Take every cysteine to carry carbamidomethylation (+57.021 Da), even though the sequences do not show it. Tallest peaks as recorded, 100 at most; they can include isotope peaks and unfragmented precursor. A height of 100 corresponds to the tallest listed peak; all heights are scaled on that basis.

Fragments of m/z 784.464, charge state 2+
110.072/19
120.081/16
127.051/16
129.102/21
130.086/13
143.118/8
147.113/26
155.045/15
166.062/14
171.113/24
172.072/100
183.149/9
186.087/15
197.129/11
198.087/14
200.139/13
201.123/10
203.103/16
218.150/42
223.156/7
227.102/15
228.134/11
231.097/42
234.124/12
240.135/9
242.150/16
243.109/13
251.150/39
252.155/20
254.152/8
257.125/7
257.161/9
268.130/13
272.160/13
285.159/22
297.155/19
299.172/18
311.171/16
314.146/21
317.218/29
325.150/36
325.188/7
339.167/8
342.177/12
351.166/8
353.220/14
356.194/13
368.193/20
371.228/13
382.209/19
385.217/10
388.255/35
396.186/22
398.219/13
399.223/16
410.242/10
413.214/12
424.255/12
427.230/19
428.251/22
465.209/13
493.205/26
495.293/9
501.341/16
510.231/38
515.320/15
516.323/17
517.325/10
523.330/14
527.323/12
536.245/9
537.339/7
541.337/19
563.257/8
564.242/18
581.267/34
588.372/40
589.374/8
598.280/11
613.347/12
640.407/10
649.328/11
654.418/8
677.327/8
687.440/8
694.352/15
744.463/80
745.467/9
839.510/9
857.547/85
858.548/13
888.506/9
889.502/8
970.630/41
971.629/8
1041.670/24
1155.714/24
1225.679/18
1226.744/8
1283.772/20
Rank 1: GNLGANAILGVSLAVAK, 0.99
Formula: C69H122N20O21 | Share of listed intensity explained: 59% | Bonds covered: 15 of 16 | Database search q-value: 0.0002 | Source protein: Enolase (enol-1, Q27527)
Peaks accounted for: b2 (172.072), y9 (857.547), y8 (744.463), y2 (218.150), y10 (970.630), y6 (588.372), b6-NH3 (510.231), b4-NH3 (325.150), y4 (388.255), b7-NH3 (581.267), y3 (317.218), y1 (147.113), y11 (1041.670), y12 (1155.714), int LG (171.113), b5-NH3 (396.186), b3 (285.159), int GANA (314.146), y1-H2O (129.102), y14 (1283.772), int NAI (299.172), int LGA (242.150), y5 (501.341), b8-NH3 (694.352), b2-NH3 (155.045), int AN (186.087), y4-NH3 (371.228), y9 13C (858.548), int SLA (272.160), int GAN (243.109), int NLGA (356.194), b3-NH3 (268.130), y1-NH3 (130.086), y2-H2O (200.139), b4 (342.177), b5 (413.214), int NL (228.134), y2-NH3 (201.123), a5 (385.217), y8 13C (745.467), a3 (257.161), y13 (1226.744), int SLA-H2O (254.152), y7 (687.440), y10 13C (971.629), y6 13C (589.374), int LG-CO (143.118), int ANA (257.125)

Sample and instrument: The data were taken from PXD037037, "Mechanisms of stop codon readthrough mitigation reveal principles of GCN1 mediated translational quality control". Species listed for the study: Caenorhabditis elegans and Homo sapiens. For digestion, trypsin was used. Recorded with HCD fragmentation (instrument: Q Exactive HF).